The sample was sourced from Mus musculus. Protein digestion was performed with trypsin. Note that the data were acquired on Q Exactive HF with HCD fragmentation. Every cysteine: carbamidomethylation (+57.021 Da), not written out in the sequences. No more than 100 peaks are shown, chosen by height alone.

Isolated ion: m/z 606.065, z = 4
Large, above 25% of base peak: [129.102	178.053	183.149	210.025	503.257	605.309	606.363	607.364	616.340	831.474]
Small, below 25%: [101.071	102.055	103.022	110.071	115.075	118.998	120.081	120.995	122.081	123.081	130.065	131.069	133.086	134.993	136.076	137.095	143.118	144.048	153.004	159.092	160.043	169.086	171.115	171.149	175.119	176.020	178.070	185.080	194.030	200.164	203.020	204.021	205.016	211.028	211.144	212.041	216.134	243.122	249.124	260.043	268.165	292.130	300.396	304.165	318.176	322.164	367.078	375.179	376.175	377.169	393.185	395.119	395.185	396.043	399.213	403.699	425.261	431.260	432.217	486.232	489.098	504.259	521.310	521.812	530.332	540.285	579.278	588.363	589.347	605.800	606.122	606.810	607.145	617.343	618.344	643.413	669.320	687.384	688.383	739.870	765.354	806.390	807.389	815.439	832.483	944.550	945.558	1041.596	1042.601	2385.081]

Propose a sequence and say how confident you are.
SKTFDWAEFRPIQQALAQER
Match confidence: firm, 99%

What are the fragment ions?
175.119 -> y_1, 304.165 -> y_2, 432.217 -> y_3, 503.257 -> y_4, 616.340 -> y_5, 687.384 -> y_6, 815.439 -> y_7, 216.134 -> b_2, 159.092 -> b_3(2+), 579.278 -> b_5, 765.354 -> b_6, 739.870 -> b_12(2+), 486.232 -> y_4-NH3, 243.122 -> y_4-H2O(2+), 399.213 -> y_7-H2O(2+), 504.259 -> int(AEFR), 101.071 -> imm Q, 102.055 -> imm E, 120.081 -> imm F, 617.343 -> y_5 13C, 618.344 -> y_5 13C2, 688.383 -> y_6 13C
Further peaks fit a co-eluting peptide: GIPIGMLVLGNK, charge 2, m/z 606.36; its peaks: 268.165 -> b_3, 318.176 -> y_3, 431.260 -> y_4, 530.332 -> y_5, 643.413 -> y_6, 831.474 -> y_8